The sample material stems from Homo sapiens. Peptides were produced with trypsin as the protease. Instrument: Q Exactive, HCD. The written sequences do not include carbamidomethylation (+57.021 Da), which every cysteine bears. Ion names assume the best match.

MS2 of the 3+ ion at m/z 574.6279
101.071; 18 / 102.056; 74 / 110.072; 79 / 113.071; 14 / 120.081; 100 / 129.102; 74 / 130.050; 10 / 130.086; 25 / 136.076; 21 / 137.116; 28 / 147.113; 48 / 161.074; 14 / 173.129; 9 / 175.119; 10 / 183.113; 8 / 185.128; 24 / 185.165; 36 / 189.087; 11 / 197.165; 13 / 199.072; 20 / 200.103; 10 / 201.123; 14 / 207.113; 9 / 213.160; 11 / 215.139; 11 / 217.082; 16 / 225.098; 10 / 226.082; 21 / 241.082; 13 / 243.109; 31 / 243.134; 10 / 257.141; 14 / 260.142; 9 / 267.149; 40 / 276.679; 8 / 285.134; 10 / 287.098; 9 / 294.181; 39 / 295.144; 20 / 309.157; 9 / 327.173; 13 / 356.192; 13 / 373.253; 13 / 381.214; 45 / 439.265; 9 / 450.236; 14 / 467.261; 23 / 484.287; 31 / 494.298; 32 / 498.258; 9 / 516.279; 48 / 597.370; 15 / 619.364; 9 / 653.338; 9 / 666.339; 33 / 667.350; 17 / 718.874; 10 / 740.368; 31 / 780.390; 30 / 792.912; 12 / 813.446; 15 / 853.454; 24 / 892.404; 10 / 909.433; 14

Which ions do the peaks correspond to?
y1 +K = 147.113 | y2 +F = 294.181 | y3 +S = 381.214 | y4 +L = 494.298 | y6 +GD = 666.339 | y7 +N = 780.390 | y8 +E = 909.433 | b4 = 484.287 | b5 +L = 597.370 | b7 +SE = 813.446 | y1-H2O = 129.102 | y1-NH3 = 130.086 | y8-NH3 = 892.404 | b4-NH3 = 467.261 | internal NGD = 287.098 | internal INQ = 356.192 | immonium Q = 101.071 | immonium E = 102.056 | immonium F = 120.081

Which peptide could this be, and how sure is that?
KINQLSEENGDLSFK
Match confidence: 99%
Other candidates: none

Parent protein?
Nuclear mitotic apparatus protein 1 (NUMA1, Q14980), residues 312 to 326.

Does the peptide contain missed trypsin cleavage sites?
n = 1; after K1.

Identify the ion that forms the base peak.
The signal at m/z 120.081 is annotated immonium F: the immonium ion of phenylalanine.

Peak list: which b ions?
b4, b5 and b7.